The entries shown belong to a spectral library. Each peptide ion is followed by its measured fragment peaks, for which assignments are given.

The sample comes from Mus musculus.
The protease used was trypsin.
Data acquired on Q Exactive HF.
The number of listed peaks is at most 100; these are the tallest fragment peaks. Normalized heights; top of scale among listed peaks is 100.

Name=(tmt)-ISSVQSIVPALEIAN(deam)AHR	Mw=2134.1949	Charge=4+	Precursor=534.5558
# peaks
120.081;32
136.076;9
141.102;48 PA-CO internal
157.134;7 AL-CO internal
158.092;4 y1-NH3
169.094;5
169.098;72 PA internal
173.129;30 SI-CO internal
175.119;47 y1
175.906;4
183.441;4
185.129;5 AL internal
197.129;6 VP internal
198.088;8
201.123;18 SI internal
202.513;4
209.103;15 AH internal
215.140;5 LE-CO internal
230.171;57 whole tag
243.134;8 LE internal
248.181;17
249.666;4
268.166;4 VPA internal
282.182;26 PAL internal
284.124;5
312.178;9 y2
315.260;9 a1
331.993;4
343.255;32 b1
376.276;29
383.215;92 y3
383.229;9
398.615;4
407.237;5
411.224;23 PALE internal
430.286;33 b2
456.339;6
470.296;4
473.257;8
476.653;4
481.215;6 y4-NH3
489.324;27 a3
498.242;31 y4
499.309;38 b3-H2O
517.319;100 b3
529.318;5
569.279;39 y5
588.391;14 a4
598.376;15 b4-H2O
616.388;53 b4
620.322;4
682.364;25 y6
710.399;6
744.447;18 b5
811.407;27 y7
811.476;7
813.469;30 b6-H2O
831.478;15 b6
924.490;8 y8
995.528;13 y9
1092.578;8 y10
Reliability: almost certain

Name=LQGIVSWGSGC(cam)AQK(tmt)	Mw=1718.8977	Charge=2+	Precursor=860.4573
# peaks
120.081;3
132.081;3
133.043;3 imm. C(cam)
140.144;3
141.066;3
143.118;14 GI-CO internal
145.061;3 GS internal
155.082;2
158.093;3 QG-CO internal
159.092;14 imm. W
168.077;7
169.061;2
169.097;3 VS-H2O internal
169.134;2
171.113;12 GI internal
173.150;6
175.119;4
185.165;5 IV-CO internal
186.088;22 QG internal
186.153;5
187.108;5 VS internal
188.160;4
196.072;3
197.129;3
208.097;8
213.160;4 IV internal
214.083;3
214.155;3 a2
218.060;2 GC(cam) internal
225.124;20 b2-NH3
225.160;4
229.167;3
230.170;90 whole tag
242.150;67 b2
244.108;3 WG internal
246.124;5 SW-CO internal
248.181;4
253.166;5
254.150;9
256.108;3 SW-H2O internal
264.134;3
265.118;3
270.181;9 GIV internal
271.177;5 a3
274.119;7 SW internal
281.161;8 b3-H2O
282.145;19 b3-NH3
284.124;3
299.172;100 b3
301.207;3
311.172;3
313.244;4
323.172;3
327.166;5
331.140;3 SWG internal
341.182;3
349.224;5
350.760;3
353.219;8
355.176;3
359.213;2
367.234;5
368.193;5
376.276;60 y1
380.229;3
384.261;15 a4
398.239;4 QGIV internal
401.284;3
412.256;3 b4
415.281;5
429.266;6
440.229;3
447.313;5
486.325;4 y2-H2O
487.308;9 y2-NH3
504.335;26 y2
536.307;4
537.316;39
543.334;3
545.830;6
575.372;24 y3
587.348;10
587.429;2
601.346;16
650.350;3
657.887;3
672.377;3
735.403;11 y4
761.383;2
778.409;4
792.425;18 y5
879.456;13 y6
919.460;3 y7-NH3
936.478;35 y7
1073.625;4
1122.557;10 y8
1201.687;4
1209.590;14 y9
1308.658;4 y10
1309.663;4 y10 isotope
Reliability: almost certain

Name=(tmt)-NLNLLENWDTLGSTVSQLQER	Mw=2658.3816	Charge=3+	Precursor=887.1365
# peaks
120.081;23
136.076;9
158.092;10 y1-NH3
159.092;67 imm. W
171.113;5 LG internal
173.128;9
175.119;39 y1
181.061;6
183.149;7
187.144;6 TL-CO internal
195.113;6
198.088;5 SQ-H2O internal
199.071;5
215.139;8 TL internal
216.098;22 SQ internal
226.118;6
228.098;5
230.170;76 whole tag
243.134;7 LE internal
244.093;5 EN internal
248.181;6
273.134;6 NW-CO internal
285.087;8
288.202;6
301.129;8 NW internal
304.043;14
344.213;28 b1
374.946;6
376.276;6
432.220;6 y3
432.257;5
447.177;5
457.297;27 b2
545.304;19 y4
571.340;81 b3
582.322;7
591.329;6
614.340;9
656.429;10 a4
673.364;8 y5
684.424;100 b4
709.776;8
744.406;6
760.394;38 y6
797.509;58 b5
859.462;21 y7
926.551;58 b6
960.511;10 y8
1040.595;33 b7
1047.541;20 y9
1104.564;47 y10
1217.645;9 y11
Reliability: almost certain